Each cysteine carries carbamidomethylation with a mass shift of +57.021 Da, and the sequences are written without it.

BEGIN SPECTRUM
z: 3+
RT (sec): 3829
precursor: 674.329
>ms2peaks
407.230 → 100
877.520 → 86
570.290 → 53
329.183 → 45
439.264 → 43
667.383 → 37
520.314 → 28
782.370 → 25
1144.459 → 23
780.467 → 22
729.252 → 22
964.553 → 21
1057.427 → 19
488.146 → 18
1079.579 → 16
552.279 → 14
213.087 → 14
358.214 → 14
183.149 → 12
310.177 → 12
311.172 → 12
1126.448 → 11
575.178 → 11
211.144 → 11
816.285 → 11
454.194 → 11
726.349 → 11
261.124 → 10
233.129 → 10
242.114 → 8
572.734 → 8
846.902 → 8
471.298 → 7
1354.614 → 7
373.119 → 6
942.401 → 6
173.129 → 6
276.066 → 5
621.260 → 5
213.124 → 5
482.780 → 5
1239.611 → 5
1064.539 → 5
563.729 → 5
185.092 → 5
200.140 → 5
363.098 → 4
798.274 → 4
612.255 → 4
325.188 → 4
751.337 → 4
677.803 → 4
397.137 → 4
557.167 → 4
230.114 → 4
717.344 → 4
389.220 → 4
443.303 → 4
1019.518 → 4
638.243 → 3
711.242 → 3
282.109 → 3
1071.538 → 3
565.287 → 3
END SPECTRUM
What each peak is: 310.177 [y2 +YK], 407.230 [y3 +P], 520.314 [y4 +L], 667.383 [y5 +F], 780.467 [y6 +L], 877.520 [y7 +P], 439.264 [y7++], 964.553 [y8 +S], 482.780 [y8++], 1079.579 [y9 +D], 1239.611 [y10 +C], 726.349 [y12++ +PD], 846.902 [y15++ +PGS], 200.140 [b2 +KA], 329.183 [b3 +E], 570.290 [b6 +PGS], 782.370 [b8 +PD], 942.401 [b9 +C], 1057.427 [b10 +D], 1144.459 [b11 +S], 572.734 [b11++], 621.260 [b12++ +P], 677.803 [b13++ +L], 751.337 [b14++ +F], 389.220 [y3-H2O], 717.344 [y12-H2O++], 311.172 [b3-H2O], 233.129 [b5-H2O++], 552.279 [b6-H2O], 1126.448 [b11-H2O], 563.729 [b11-H2O++], 612.255 [b12-H2O++], 183.149 [int. PL-CO], 185.092 [int. SP], 211.144 [int. PL], 213.087 [int. PD], 242.114 [int. PGS], 261.124 [int. PY], 276.066 [int. DC], 358.214 [int. PLF], 363.098 [int. CDS], 373.119 [int. PDC], 454.194 [int. PGSPD], 471.298 [int. PLFL], 488.146 [int. PDCD], 575.178 [int. PDCDS]
Putative IDs:
#1 KAEPGSPDCDSPLFLPYK - confident
Mods: only the fixed ones | Explained intensity: 89% | Bond coverage: 12 of 17 | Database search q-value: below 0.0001 | Precursor neutral mass: 2019.965 Da | Order taken from the database: K1-A2, P4-S6, P7-D8, Y17-K18

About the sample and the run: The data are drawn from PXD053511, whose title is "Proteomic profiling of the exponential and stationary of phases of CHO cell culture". The sample derives from Cricetulus griseus. The sample: strain: CHO-K1GS (non-antibody producing); material: cell pellet; medium: CD FortiCHO with 4 mM L-glutamine; treatment: cycloheximide before harvest; dose: 100 µg/ml for 5 min; time: 96 h (exponential phase). Proteolysis was carried out with trypsin. The instrument in this experiment was Orbitrap Eclipse; ions were fragmented by HCD.